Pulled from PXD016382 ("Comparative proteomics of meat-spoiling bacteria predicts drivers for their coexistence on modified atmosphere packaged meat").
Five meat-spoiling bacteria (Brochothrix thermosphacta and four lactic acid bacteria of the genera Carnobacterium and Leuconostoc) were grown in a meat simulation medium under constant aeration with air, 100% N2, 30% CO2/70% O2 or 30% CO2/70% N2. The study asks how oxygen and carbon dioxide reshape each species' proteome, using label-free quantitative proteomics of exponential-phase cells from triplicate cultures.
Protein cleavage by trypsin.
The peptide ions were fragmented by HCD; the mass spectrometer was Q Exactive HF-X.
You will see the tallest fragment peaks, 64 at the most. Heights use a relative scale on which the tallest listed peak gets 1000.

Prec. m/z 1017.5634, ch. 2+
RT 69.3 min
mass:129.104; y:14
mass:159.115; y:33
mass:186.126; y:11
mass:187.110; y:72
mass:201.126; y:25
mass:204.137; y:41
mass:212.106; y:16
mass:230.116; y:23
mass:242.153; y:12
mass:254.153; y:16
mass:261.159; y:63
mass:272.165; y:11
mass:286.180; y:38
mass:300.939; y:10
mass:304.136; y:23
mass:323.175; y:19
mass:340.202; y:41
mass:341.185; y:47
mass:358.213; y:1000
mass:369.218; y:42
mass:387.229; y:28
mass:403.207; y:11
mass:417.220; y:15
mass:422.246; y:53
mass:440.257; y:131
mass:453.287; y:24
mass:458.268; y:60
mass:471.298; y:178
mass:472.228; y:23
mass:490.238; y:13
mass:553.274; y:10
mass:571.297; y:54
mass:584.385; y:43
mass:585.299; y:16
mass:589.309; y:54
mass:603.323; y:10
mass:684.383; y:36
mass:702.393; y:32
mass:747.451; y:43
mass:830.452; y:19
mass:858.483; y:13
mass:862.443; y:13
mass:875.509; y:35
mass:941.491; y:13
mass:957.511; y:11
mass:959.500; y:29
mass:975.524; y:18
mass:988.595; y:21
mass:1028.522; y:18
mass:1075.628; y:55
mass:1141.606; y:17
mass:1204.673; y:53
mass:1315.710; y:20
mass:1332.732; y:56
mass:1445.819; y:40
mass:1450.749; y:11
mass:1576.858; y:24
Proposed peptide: SVVTAMLQESIQYLLPGGK
Certainty: secure, 99%
PTMs: none
Theoretical neutral mass: 2033.0867 Da
Error: +12.5 ppm
Matched intensity: 92%
Cleavages seen: 16 of 18
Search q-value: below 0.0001
Protein match: Class I SAM-dependent methyltransferase (KII88_08730, A0AB35G1G1)
Residues: 148-166
Species: Leuconostoc gelidum
Measured neutral mass: 2033.112 Da
Ion assignments:
mass:129.104; y:14; id:y1-18
mass:159.115; y:33; id:a2
mass:186.126; y:11; id:y2-18
mass:187.110; y:72; id:b2
mass:201.126; y:25; id:int. VT
mass:204.137; y:41; id:y2
mass:212.106; y:16; id:int. PGG
mass:230.116; y:23; id:?
mass:242.153; y:12; id:int. LQ
mass:254.153; y:16; id:int. VTA-18
mass:261.159; y:63; id:y3
mass:272.165; y:11; id:int. VTA
mass:286.180; y:38; id:b3
mass:300.939; y:10; id:?
mass:304.136; y:23; id:int. TAM
mass:323.175; y:19; id:?
mass:340.202; y:41; id:y4-18
mass:341.185; y:47; id:y4-17
mass:358.213; y:1000; id:y4
mass:369.218; y:42; id:b4-18
mass:387.229; y:28; id:b4
mass:403.207; y:11; id:int. VTAM
mass:417.220; y:15; id:int. TAML
mass:422.246; y:53; id:?
mass:440.257; y:131; id:b5-18
mass:453.287; y:24; id:?
mass:458.268; y:60; id:b5
mass:471.298; y:178; id:y5
mass:472.228; y:23; id:?
mass:490.238; y:13; id:?
mass:553.274; y:10; id:?
mass:571.297; y:54; id:b6-18
mass:584.385; y:43; id:y6
mass:585.299; y:16; id:?
mass:589.309; y:54; id:b6
mass:603.323; y:10; id:?
mass:684.383; y:36; id:b7-18
mass:702.393; y:32; id:b7
mass:747.451; y:43; id:y7
mass:830.452; y:19; id:b8
mass:858.483; y:13; id:y8-17
mass:862.443; y:13; id:?
mass:875.509; y:35; id:y8
mass:941.491; y:13; id:b9-18
mass:957.511; y:11; id:?
mass:959.500; y:29; id:b9
mass:975.524; y:18; id:?
mass:988.595; y:21; id:y9
mass:1028.522; y:18; id:b10-18
mass:1075.628; y:55; id:y10
mass:1141.606; y:17; id:b11-18
mass:1204.673; y:53; id:y11
mass:1315.710; y:20; id:y12-17
mass:1332.732; y:56; id:y12
mass:1445.819; y:40; id:y13
mass:1450.749; y:11; id:b13
mass:1576.858; y:24; id:y14